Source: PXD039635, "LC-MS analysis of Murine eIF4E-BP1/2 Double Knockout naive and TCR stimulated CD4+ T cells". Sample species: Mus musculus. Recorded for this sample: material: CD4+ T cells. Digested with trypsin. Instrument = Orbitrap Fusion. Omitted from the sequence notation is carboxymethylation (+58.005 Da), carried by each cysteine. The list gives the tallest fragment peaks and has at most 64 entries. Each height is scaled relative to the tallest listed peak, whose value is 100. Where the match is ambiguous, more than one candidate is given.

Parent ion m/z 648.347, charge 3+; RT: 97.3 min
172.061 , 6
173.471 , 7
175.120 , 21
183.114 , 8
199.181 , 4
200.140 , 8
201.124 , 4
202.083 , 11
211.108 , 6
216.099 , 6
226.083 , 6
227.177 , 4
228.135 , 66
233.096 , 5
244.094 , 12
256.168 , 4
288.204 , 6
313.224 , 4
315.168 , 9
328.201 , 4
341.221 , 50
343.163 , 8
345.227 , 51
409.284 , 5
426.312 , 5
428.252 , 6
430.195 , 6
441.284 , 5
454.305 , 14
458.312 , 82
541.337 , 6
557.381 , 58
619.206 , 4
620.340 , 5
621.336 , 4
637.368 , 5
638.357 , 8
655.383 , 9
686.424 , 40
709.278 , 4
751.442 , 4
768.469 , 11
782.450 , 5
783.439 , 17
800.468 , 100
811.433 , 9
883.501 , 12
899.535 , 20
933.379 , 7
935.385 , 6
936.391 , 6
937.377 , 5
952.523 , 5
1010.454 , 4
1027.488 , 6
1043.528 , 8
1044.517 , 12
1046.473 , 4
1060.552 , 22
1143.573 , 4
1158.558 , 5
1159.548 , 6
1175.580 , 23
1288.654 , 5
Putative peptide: LNIISNLDCVNEVIGIR
Estimated confidence: almost certain
Molecular formula: C83H143N23O28S
Explained intensity: 89%
Stretches of unproven order: L1-N2
Ion assignments:
175.120 y1
183.114 int(IS-H2O)
199.181 int(II-CO)
200.140 a2
201.124 int(IS)
202.083 int(SN)
211.108 b2-NH3
216.099 int(NE-CO)
226.083 int(NE-H2O)
227.177 int(II)
228.135 b2
244.094 int(NE)
288.204 y2
313.224 a3
315.168 int(ISN)
328.201 y3-NH3
341.221 b3
343.163 int(NLD)
345.227 y3
426.312 a4
428.252 int(NIIS)
430.195 int(SNLD)
441.284 y4-NH3
454.305 b4
458.312 y4
541.337 b5
557.381 y5
637.368 b6-H2O
638.357 b6-NH3
655.383 b6
686.424 y6
751.442 b7-NH3
768.469 b7
782.450 y7-H2O
783.439 y7-NH3
800.468 y7
883.501 b8
899.535 y8
1027.488 b9-NH3
1043.528 y9-NH3
1044.517 b9
1060.552 y9
1143.573 b10
1158.558 y10-NH3
1175.580 y10
1288.654 y11